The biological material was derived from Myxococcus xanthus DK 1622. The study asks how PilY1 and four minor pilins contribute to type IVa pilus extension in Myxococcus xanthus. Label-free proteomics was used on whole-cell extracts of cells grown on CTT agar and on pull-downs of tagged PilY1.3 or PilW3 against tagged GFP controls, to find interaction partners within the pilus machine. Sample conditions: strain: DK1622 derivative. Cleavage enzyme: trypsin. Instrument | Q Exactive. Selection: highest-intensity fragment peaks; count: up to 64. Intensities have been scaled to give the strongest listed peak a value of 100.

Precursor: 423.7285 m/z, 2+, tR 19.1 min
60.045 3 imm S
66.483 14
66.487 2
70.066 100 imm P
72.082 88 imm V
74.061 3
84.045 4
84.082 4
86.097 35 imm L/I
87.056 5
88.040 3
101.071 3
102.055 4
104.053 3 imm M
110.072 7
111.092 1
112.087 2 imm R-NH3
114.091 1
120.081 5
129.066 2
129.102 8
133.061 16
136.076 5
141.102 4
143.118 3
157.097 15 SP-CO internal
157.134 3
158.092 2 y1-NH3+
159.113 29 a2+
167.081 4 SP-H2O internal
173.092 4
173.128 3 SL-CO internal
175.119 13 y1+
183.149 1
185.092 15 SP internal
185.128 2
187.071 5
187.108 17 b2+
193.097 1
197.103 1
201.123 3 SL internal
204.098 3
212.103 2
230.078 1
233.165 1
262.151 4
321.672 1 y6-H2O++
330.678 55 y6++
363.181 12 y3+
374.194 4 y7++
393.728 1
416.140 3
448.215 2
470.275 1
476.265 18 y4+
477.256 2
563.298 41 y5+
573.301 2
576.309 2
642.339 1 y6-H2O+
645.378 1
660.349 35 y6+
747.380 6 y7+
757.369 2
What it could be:
- VSPSLGMR (high)
Modified residues: none | Mass error: -0.6 ppm | Share of listed intensity explained: 78% | Protein: Organic solvent tolerance protein (MXAN_2708, Q1D8U8) | Protein positions: 544-551 | Order not fixed by the main ion series: G6-M7